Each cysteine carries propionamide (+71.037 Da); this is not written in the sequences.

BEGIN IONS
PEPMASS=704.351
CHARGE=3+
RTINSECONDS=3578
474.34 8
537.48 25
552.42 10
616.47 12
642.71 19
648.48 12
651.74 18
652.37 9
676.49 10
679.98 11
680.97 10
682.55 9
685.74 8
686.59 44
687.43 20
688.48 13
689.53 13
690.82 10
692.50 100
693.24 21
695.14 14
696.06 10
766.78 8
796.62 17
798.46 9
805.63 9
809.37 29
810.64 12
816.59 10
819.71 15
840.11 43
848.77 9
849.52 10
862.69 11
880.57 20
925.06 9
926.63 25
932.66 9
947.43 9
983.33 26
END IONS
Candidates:
1) EATLSSQVEGTQATFSDVLK: 0.90
Modifications: none | Order not fixed by the main ion series: E1-S5, S6-V8, E9-T11, T14-S16, D17-V18, L19-K20
Explained peaks: y16-H2O++ = 840.11; y7 = 809.37; b18++ = 926.63; y8 = 880.57; b16++ = 819.71; y12++ = 648.48; b12++ = 616.47; b8 = 816.59; b11++ = 552.42; b8-H2O = 798.46; y15++ = 805.63; y4 = 474.34

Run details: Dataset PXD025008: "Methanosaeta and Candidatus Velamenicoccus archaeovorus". Recorded for this sample: run type: fraction series; organism: Methanosaeta and Candidatus Velamenicoccus archaeovorus (enrichment culture); material: cells; medium: methanogenic medium with limonene as carbon source; extract: 10 000 S pellet (10kS cells); fraction: gel slice 02. Enzyme used for proteolysis: trypsin. Instrument used: LTQ Orbitrap Velos. Fragmentation used: CID. The fragment scans are low resolution (about ±0.5 m/z).